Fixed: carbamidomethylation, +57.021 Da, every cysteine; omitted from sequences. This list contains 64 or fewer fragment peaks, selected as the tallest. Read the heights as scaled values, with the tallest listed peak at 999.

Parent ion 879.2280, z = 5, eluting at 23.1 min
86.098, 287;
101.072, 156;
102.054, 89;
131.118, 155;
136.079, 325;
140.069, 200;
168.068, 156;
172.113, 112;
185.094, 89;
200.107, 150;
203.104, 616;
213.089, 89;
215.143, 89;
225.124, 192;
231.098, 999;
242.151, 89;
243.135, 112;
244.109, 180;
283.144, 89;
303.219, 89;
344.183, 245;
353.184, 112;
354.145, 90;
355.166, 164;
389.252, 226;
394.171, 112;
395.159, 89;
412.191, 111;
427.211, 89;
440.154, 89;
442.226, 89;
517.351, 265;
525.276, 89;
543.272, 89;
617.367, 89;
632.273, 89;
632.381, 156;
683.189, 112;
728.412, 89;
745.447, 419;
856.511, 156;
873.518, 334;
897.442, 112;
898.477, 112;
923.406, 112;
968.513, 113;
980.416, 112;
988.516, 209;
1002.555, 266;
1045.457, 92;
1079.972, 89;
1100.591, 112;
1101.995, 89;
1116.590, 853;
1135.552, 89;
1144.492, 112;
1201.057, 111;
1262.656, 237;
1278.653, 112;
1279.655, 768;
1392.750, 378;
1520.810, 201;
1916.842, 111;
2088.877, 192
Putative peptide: TELQAQTAALEQAIRDAHECYDDEIQLYNEQIDTLRK
ID confidence: 90%
Formula: C186H295N53O68S | Calculated monoisotopic mass: 4391.0976 Da | Precursor mass error: +1.4 ppm | Explained intensity: 62% | From protein: Filensin (BFSP1, Q06002) | Taxon: Bos taurus
Peaks accounted for:
86.098, 287 = imm L/I;
101.072, 156 = imm Q;
102.054, 89 = imm E;
131.118, 155 = n/a;
136.079, 325 = imm Y;
140.069, 200 = n/a;
168.068, 156 = n/a;
172.113, 112 = n/a;
185.094, 89 = n/a;
200.107, 150 = n/a;
203.104, 616 = a2;
213.089, 89 = b2-18;
215.143, 89 = n/a;
225.124, 192 = int EL-18;
231.098, 999 = b2;
242.151, 89 = int LQ;
243.135, 112 = int EL;
244.109, 180 = n/a;
283.144, 89 = n/a;
303.219, 89 = y2;
344.183, 245 = b3;
353.184, 112 = n/a;
354.145, 90 = n/a;
355.166, 164 = n/a;
389.252, 226 = n/a;
394.171, 112 = n/a;
395.159, 89 = n/a;
412.191, 111 = n/a;
427.211, 89 = n/a;
440.154, 89 = n/a;
442.226, 89 = n/a;
517.351, 265 = y4;
525.276, 89 = b5-18;
543.272, 89 = b5;
617.367, 89 = n/a;
632.273, 89 = n/a;
632.381, 156 = y5;
683.189, 112 = n/a;
728.412, 89 = n/a;
745.447, 419 = y6;
856.511, 156 = n/a;
873.518, 334 = y7;
897.442, 112 = b9-17;
898.477, 112 = n/a;
923.406, 112 = y22^3+;
968.513, 113 = n/a;
980.416, 112 = n/a;
988.516, 209 = n/a;
1002.555, 266 = y8;
1045.457, 92 = n/a;
1079.972, 89 = n/a;
1100.591, 112 = n/a;
1101.995, 89 = n/a;
1116.590, 853 = y9;
1135.552, 89 = n/a;
1144.492, 112 = n/a;
1201.057, 111 = n/a;
1262.656, 237 = y10-17;
1278.653, 112 = n/a;
1279.655, 768 = y10;
1392.750, 378 = y11;
1520.810, 201 = y12;
1916.842, 111 = n/a;
2088.877, 192 = n/a

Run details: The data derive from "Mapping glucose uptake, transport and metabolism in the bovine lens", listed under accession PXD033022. Biological source: Bos taurus. Digestion: trypsin. These spectra were measured on TripleTOF 5600.